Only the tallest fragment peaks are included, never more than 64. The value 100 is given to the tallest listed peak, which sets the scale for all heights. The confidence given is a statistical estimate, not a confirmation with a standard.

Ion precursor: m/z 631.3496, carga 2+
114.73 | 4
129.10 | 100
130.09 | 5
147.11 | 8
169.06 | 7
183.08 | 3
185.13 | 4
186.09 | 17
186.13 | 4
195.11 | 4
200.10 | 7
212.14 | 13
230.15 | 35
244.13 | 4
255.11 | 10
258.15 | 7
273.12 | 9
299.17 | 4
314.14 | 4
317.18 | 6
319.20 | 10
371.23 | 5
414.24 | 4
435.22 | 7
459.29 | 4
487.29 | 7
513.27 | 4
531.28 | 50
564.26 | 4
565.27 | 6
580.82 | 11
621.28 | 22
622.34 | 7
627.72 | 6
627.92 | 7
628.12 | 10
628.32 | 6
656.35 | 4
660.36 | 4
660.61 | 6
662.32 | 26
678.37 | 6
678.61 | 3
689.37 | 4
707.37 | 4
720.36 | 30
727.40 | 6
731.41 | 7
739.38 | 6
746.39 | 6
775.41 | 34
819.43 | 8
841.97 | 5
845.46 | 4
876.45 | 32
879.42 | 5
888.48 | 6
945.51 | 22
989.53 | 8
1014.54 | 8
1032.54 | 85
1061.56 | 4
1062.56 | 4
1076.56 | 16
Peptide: TKSGIIMPDTAK, probability 99%
Elemental formula: C54H96N14O18S | Mass error: +7.8 ppm | Share of listed intensity explained: 59% | Bond coverage: 8 of 11 | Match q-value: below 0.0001 | Organism: Acididesulfobacillus acetoxydans | Order taken from the database: T1-K2, P8-D9, T10-A11
Marked peaks: 129.10 y1-H2O | 130.09 y1-NH3 | 147.11 y1 | 212.14 b2-H2O | 230.15 b2 | 258.15 internal-SGI | 299.17 b3-H2O | 314.14 internal-PDT | 317.18 b3 | 319.20 y3 | 371.23 internal-SGII | 459.29 a5 | 487.29 b5 | 513.27 y5-H2O | 531.28 y5 | 622.34 parent-H2O++ | 662.32 y6 | 731.41 b7 | 775.41 y7 | 888.48 y8 | 945.51 y9 | 1014.54 y10-H2O | 1032.54 y10
Apparently also in the isolation window: GQSLGVVGESGSGK (2+), giving 186.09 b2 | 273.12 b3 | 435.22 y5 | 564.26 y6 | 621.28 y7 | 720.36 y8 | 819.43 y9 | 876.45 y10 | 989.53 y11 | 1076.56 y12

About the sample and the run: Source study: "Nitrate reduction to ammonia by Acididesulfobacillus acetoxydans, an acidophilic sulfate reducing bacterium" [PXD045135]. Sample source (organism): Acididesulfobacillus acetoxydans. Experimental condition: strain: DSM 29876; material: cells; medium: anoxic basal medium with glycerol and yeast extract; time: mid-exponential phase; treatment: sulfate as electron acceptor (20 mM sulfate). The peptides result from digestion with trypsin. The spectra come from Orbitrap Exploris 480, and fragmentation was by HCD.